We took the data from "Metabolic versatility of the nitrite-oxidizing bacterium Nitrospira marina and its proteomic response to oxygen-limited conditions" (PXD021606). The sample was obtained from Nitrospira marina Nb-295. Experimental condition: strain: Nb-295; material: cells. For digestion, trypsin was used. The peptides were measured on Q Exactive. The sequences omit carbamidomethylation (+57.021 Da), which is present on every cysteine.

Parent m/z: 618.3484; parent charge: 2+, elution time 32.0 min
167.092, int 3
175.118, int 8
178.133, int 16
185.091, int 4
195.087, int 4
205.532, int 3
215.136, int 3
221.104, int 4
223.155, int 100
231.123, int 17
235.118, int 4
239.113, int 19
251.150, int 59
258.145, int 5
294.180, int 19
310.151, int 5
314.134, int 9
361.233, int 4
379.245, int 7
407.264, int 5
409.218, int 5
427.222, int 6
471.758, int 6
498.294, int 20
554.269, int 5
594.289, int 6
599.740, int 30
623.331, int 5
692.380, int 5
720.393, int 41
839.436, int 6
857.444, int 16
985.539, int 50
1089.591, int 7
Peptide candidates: {"HIKHPSELFK": "secure"}
Modifications: none | Molecular formula: C58H90N16O14 | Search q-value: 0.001 | Neutral mass: 1234.682 Da | Order not shown by the fragments: H1-I2, S6-E7
Ion assignments: 185.091 [internal PS], 223.155 [a2], 235.118 [internal HP], 251.150 [b2], 294.180 [y2], 314.134 [internal PSE], 361.233 [b3-H2O], 379.245 [b3], 407.264 [y3], 471.758 [b8(2+)], 498.294 [b4-H2O], 623.331 [y5], 720.393 [y6], 839.436 [y7-H2O], 857.444 [y7], 985.539 [y8], 1089.591 [b9]